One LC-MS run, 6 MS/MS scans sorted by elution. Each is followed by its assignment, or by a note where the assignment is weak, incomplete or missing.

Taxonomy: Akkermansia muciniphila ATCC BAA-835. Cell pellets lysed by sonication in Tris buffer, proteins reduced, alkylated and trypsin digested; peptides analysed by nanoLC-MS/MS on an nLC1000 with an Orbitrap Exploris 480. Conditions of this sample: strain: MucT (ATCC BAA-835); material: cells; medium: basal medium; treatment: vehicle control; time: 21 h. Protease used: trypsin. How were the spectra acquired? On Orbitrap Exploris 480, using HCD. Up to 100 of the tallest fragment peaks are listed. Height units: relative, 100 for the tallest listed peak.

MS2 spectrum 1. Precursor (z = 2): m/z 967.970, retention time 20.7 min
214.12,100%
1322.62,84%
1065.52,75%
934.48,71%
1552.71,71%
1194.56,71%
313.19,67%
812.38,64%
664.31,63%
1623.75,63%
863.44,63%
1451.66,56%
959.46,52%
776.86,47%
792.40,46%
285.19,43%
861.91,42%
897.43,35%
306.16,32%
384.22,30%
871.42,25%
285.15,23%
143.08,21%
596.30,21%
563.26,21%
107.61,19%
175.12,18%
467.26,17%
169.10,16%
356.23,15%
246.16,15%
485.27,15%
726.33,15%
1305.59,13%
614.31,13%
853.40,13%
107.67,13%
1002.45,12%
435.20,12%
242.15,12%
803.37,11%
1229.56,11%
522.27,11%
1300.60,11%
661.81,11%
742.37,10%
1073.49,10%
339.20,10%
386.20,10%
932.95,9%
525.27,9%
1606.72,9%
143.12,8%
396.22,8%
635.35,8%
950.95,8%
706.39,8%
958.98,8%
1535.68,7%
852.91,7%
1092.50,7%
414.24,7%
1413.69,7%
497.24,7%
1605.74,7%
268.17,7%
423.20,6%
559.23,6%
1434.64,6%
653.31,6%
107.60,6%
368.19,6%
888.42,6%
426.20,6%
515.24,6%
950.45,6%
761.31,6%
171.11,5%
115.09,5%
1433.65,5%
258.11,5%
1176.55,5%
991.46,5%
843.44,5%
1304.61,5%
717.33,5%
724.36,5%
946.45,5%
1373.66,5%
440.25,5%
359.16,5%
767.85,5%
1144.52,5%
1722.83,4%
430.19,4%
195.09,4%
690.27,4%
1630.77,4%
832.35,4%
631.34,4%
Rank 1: HGVEVIAHTGSNSVWDAR
Chance of being right: 90%
Also possible: none found
Labelled peaks: 175.12 y1 | 246.16 y2 | 991.46 y9 | 1092.50 y10 | 1229.56 y11 | 1300.60 y12 | 1413.69 y13 | 195.09 b2 | 423.20 b4 | 522.27 b5 | 635.35 b6 | 706.39 b7 | 843.44 b8 | 958.98 precursor-18^2 | 959.46 precursor-17^2

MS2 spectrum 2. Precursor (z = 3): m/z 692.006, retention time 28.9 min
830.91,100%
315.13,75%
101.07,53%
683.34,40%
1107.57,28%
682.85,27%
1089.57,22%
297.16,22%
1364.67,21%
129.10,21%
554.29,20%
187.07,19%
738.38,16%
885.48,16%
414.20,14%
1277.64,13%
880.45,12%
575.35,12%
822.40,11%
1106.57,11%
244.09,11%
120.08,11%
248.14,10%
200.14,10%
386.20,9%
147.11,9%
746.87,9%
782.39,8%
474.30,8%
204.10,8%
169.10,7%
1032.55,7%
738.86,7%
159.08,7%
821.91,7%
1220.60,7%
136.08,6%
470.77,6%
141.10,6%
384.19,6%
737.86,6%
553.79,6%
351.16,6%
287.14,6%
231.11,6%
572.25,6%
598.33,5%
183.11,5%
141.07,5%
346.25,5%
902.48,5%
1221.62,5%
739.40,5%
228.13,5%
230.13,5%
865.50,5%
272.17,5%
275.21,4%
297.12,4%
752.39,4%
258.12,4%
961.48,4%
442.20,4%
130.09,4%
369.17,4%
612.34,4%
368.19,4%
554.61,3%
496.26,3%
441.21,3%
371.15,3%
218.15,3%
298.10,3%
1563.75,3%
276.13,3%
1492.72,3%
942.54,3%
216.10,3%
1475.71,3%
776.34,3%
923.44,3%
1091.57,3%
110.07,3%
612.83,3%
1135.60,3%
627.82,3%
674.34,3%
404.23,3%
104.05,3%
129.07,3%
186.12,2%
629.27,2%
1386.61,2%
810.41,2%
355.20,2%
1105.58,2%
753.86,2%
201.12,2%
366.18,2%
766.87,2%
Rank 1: ADQVPAQSGMGFFYTGAAKK
Chance of being right: 99%
Also possible: none found
Labelled peaks: 147.11 y1 | 275.21 y2 | 346.25 y3 | 474.30 y5 | 575.35 y6 | 885.48 y8 | 1032.55 y9 | 1089.57 y10 | 1220.60 y11 | 1277.64 y12 | 1364.67 y13 | 1492.72 y14 | 746.87 y14^2 | 1563.75 y15 | 782.39 y15^2 | 830.91 y16^2 | 880.45 y17^2 | 187.07 b2 | 315.13 b3 | 414.20 b4 | 129.10 y1-18 | 130.09 y1-17 | 1475.71 y14-17 | 737.86 y14-18^2 | 821.91 y16-18^2 | 822.40 y16-17^2 | 297.12 b3-18 | 298.10 b3-17 | 159.08 a2 | 287.14 a3 | 386.20 a4 | 129.07 internal-GA | 141.10 internal-PA-28 | 169.10 internal-PA | 200.14 internal-AK | 216.10 internal-QS | 228.13 internal-QV | 244.09 internal-DQ | 297.16 internal-PAQ | 384.19 internal-PAQS | 441.21 internal-PAQSG | 572.25 internal-PAQSGM | 101.07 immonium Q | 104.05 immonium M | 120.08 immonium F | 136.08 immonium Y

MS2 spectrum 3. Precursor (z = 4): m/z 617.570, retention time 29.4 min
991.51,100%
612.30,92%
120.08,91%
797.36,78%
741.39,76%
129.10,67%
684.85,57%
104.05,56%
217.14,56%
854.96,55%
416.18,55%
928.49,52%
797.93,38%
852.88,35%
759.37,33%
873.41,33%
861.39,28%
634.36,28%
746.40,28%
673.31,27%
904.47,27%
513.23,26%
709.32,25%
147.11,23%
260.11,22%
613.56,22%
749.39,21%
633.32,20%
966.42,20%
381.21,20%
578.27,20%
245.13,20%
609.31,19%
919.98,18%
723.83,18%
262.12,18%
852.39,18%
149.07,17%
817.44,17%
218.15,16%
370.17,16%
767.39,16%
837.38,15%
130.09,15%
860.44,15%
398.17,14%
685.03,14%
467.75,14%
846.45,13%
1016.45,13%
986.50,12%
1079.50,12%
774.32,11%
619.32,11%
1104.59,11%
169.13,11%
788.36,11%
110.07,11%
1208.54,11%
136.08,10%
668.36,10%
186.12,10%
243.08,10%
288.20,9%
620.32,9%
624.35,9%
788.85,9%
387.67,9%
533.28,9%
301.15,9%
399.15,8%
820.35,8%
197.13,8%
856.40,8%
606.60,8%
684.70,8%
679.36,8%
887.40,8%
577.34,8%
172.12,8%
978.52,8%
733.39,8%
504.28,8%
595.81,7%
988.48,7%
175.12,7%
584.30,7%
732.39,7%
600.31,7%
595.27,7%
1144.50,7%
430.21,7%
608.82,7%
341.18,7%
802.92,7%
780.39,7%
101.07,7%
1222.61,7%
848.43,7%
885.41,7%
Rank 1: KGDDPVFNLIYRDGKDGPVYAK
Chance of being right: 99%
Also possible: none found
Labelled peaks: 147.11 y1 | 218.15 y2 | 381.21 y3 | 577.34 y5 | 634.36 y6 | 749.39 y7 | 467.75 y9^2 | 684.85 y12^2 | 741.39 y13^2 | 797.93 y14^2 | 854.96 y15^2 | 928.49 y16^2 | 619.32 y16^3 | 684.70 y18^3 | 780.39 y21^3 | 186.12 b2 | 301.15 b3 | 416.18 b4 | 513.23 b5 | 612.30 b6 | 759.37 b7 | 873.41 b8 | 986.50 b9 | 767.39 b13^2 | 129.10 y1-18 | 130.09 y1-17 | 732.39 y13-18^2 | 846.45 y15-17^2 | 919.98 y16-17^2 | 398.17 b4-18 | 399.15 b4-17 | 595.27 b6-17 | 584.30 a6 | 169.13 internal-PV-28 | 197.13 internal-PV | 262.12 internal-FN | 120.08 immonium F | 136.08 immonium Y | 685.03 y18^3 13C

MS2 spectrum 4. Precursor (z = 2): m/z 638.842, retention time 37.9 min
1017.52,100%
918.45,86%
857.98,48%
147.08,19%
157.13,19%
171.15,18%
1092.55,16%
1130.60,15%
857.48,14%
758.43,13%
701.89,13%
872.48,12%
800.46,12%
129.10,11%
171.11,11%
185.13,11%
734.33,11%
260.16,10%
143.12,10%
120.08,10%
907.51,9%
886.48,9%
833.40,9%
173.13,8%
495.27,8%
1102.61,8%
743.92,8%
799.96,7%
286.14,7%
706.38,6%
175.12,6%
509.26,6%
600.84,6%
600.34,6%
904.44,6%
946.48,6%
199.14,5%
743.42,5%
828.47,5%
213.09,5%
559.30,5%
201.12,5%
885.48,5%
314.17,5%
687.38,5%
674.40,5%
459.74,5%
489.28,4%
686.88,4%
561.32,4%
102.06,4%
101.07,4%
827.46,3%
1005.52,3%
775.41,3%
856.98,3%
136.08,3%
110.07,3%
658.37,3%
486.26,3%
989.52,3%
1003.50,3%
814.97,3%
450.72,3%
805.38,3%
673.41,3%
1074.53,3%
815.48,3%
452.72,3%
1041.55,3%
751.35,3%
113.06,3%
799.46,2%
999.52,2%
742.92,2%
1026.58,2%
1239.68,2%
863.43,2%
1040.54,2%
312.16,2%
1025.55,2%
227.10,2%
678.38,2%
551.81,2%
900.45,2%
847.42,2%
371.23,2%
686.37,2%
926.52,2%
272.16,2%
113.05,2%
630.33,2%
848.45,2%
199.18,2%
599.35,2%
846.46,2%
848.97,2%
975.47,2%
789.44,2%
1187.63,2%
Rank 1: ALSMRFPDVIGA
Chance of being right: 99%
Also possible: none found
Labelled peaks: 147.08 y2 | 260.16 y3 | 1005.52 y9 | 1092.55 y10 | 185.13 b2 | 272.16 b3 | 559.30 b5 | 918.45 b8 | 1017.52 b9 | 509.26 b9^2 | 1130.60 b10 | 1187.63 b11 | 1074.53 y10-18 | 450.72 b8-18^2 | 999.52 b9-18 | 157.13 a2 | 989.52 a9 | 1102.61 a10 | 630.33 precursor-17^2 | 143.12 internal-IG-28 | 171.11 internal-IG | 173.13 internal-LS-28 | 201.12 internal-LS | 213.09 internal-PD | 312.16 internal-PDV | 120.08 immonium F

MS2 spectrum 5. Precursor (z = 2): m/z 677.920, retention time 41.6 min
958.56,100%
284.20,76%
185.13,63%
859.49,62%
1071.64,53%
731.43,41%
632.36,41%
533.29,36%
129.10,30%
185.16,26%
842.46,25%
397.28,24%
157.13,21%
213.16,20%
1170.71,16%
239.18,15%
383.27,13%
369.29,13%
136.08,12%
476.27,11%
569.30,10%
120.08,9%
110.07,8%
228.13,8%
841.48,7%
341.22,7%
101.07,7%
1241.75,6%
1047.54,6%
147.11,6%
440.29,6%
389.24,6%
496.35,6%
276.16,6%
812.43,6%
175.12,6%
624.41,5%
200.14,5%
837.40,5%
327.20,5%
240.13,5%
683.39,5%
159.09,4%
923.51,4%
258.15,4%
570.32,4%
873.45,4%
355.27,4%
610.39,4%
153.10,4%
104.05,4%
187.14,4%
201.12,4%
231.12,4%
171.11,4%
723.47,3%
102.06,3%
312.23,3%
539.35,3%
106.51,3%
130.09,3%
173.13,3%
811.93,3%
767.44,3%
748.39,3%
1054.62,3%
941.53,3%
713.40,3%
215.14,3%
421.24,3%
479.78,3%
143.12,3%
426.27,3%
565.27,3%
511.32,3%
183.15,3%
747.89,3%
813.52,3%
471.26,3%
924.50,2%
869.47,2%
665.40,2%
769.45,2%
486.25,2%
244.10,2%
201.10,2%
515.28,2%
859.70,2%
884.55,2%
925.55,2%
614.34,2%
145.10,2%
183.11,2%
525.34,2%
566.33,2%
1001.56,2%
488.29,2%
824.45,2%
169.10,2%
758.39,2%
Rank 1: LAVIVQVVGSLEK
Chance of being right: 99%
Also possible: none found
Labelled peaks: 147.11 y1 | 276.16 y2 | 389.24 y3 | 476.27 y4 | 533.29 y5 | 632.36 y6 | 731.43 y7 | 859.49 y8 | 958.56 y9 | 479.78 y9^2 | 1071.64 y10 | 1170.71 y11 | 1241.75 y12 | 185.13 b2 | 284.20 b3 | 397.28 b4 | 496.35 b5 | 624.41 b6 | 723.47 b7 | 129.10 y1-18 | 130.09 y1-17 | 258.15 y2-18 | 515.28 y5-18 | 841.48 y8-18 | 842.46 y8-17 | 421.24 y8-18^2 | 941.53 y9-17 | 1054.62 y10-17 | 157.13 a2 | 369.29 a4 | 143.12 internal-AV-28 | 171.11 internal-AV | 173.13 internal-SL-28 | 183.11 internal-SL-18 | 185.16 internal-VI-28 | 200.14 internal-VQ-28 | 201.12 internal-SL | 213.16 internal-VI | 228.13 internal-VQ | 312.23 internal-VIV | 327.20 internal-VQV | 341.22 internal-IVQ | 383.27 internal-AVIV | 426.27 internal-VQVV | 440.29 internal-VIVQ | 101.07 immonium Q | 102.06 immonium E

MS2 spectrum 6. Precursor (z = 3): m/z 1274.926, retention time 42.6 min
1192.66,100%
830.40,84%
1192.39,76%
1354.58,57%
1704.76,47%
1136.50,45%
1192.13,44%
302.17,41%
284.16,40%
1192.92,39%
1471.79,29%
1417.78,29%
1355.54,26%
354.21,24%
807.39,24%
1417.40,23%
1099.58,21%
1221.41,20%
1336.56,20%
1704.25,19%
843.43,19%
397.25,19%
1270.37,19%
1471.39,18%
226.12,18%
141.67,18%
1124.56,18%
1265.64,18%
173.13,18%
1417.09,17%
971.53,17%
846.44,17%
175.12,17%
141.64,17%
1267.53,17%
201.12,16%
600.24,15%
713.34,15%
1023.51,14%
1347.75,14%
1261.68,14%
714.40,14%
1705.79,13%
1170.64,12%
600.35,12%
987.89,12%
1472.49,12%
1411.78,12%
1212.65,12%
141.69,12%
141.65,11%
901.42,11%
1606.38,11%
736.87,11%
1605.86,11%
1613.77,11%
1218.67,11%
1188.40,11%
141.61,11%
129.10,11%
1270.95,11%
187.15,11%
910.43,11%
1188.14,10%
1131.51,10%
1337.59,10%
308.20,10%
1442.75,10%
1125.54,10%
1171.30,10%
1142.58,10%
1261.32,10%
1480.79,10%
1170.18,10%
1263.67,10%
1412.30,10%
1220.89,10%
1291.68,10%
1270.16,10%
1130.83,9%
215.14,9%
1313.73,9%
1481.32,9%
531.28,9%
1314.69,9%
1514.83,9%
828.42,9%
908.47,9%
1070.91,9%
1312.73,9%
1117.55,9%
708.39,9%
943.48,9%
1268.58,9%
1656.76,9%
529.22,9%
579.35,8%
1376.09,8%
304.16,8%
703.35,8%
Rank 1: TITSDHPEEDAASPPISAIEAETDPALTAEELTEANS
Chance of being right: 60%
Also possible: SITLPPGFFSGLSEDSGAENSDPFSSGDSGSSGMTLKR at M+1, 10%
Labelled peaks (first sequence): 215.14 b2 | 1267.53 b12 | 1354.58 b13 | 910.43 b18^2 | 1131.51 b22^2 | 1336.56 b13-18 | 901.42 b18-18^2 | 187.15 a2